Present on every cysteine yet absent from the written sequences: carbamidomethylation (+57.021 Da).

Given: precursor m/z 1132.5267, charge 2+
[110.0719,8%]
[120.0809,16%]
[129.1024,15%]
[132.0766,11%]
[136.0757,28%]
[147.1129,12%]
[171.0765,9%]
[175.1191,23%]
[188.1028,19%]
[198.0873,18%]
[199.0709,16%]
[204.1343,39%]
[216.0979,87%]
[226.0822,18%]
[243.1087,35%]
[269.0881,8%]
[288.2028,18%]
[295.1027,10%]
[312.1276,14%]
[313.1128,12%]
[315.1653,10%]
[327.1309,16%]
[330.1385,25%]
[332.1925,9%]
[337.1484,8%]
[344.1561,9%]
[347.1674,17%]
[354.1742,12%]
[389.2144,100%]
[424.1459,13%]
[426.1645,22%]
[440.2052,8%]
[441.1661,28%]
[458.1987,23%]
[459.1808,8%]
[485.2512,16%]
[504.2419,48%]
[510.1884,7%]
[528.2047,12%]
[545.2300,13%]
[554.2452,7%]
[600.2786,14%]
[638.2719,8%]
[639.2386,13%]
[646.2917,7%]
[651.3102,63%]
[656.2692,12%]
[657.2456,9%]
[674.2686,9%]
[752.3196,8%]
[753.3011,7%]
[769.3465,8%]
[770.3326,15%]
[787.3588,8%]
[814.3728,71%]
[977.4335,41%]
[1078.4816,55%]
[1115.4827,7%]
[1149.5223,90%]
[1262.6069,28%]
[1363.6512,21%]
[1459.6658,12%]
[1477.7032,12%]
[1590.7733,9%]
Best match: NTNQSELNTIATYYFDGQGK - very high
Molecular formula: C98H146N26O36
Share of listed intensity explained: 77%
Protein match: All trans-polyprenyl-diphosphate synthase PDSS1 (LOC118268135, A0A9R0D315)
Measured neutral mass: 2263.039 Da
Residues whose order the peaks leave open: N1-T2
Labelled peaks: {"y1": 147.1129, "y2": 204.1343, "y3": 332.1925, "y4": 389.2144, "y5": 504.2419, "y6": 651.3102, "y7": 814.3728, "y8": 977.4335, "y9": 1078.4816, "y10": 1149.5223, "y11": 1262.6069, "y12": 1363.6512, "y13": 1477.7032, "y14": 1590.7733, "b2": 216.0979, "b3": 330.1385, "b4": 458.1987, "b5": 545.2300, "b6": 674.2686, "b7": 787.3588, "y1-H2O": 129.1024, "y3-NH3": 315.1653, "b2-H2O": 198.0873, "b2-NH3": 199.0709, "b3-H2O": 312.1276, "b3-NH3": 313.1128, "b5-NH3": 528.2047, "b6-H2O": 656.2692, "b6-NH3": 657.2456, "b7-H2O": 769.3465, "b7-NH3": 770.3326, "a2": 188.1028, "int(NQ)": 243.1087, "int(TNQ)": 344.1561, "int(YFD)": 426.1645, "int(NQSE)": 459.1808, "imm. F": 120.0809, "imm. Y": 136.0757}

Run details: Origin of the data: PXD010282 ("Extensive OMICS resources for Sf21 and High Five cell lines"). Organisms in this study: Spodoptera frugiperda and Trichoplusia ni. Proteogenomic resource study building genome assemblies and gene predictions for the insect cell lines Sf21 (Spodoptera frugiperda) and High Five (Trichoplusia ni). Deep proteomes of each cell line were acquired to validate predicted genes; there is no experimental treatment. Sample details: strain: Sf21; material: cells; extract: tryptic peptides, high pH reversed-phase prefractionated; method: MaxQuant Andromeda peak list, HCD FTMS. Digested with trypsin. Note that fragments of known charge are reported as if singly charged.